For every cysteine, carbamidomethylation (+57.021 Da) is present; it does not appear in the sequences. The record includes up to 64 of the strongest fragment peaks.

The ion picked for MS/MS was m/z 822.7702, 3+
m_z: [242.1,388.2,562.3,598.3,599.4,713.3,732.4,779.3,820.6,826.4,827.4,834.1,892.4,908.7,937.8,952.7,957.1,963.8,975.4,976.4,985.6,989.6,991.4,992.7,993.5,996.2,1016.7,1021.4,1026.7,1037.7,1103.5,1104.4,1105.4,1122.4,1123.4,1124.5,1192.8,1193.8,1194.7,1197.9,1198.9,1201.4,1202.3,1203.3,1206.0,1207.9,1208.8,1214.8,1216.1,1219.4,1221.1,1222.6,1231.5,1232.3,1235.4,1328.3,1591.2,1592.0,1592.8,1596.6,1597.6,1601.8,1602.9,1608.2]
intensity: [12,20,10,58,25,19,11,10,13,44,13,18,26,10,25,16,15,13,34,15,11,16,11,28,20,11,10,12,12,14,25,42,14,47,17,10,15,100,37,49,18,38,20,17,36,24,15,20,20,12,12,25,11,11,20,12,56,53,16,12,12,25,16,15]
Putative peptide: DAIHLNDITELQNYLDPILQK
Estimated probability: 99%
Modifications: none | Chemical formula: C110H176N28O36 | Precursor error: +3.5 ppm | Intensity explained: 30% | Bonds covered: 9 of 20 | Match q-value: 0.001 | Stretches of unproven order: D1-I8, T9-E10, P17-I18, L19-K21
Ion assignments: 388.2 is y3 | 598.3 is y5 | 713.3 is y6 | 826.4 is y7 | 989.6 is y8 | 1103.5 is y9 | 1231.5 is y10 | 892.4 is b8 | 1122.4 is b10 | 1235.4 is b11 | 975.4 is b9-H2O | 1104.4 is b10-H2O | 599.4 is y5 M+1 | 827.4 is y7 M+1 | 1105.4 is b10-H2O M+1 | 1123.4 is b10 M+1

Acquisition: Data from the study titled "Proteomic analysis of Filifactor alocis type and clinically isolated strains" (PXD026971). The sample analysed here came from Filifactor alocis. Sample details: material: cells; medium: fastidious anaerobe agar; time: 3 days; extract: tryptic digest (PreOmics iST). Digestion enzyme: trypsin. How were the spectra acquired? On Orbitrap Fusion, using HCD. Fragments were measured at unit resolution, so match them within 0.5 m/z.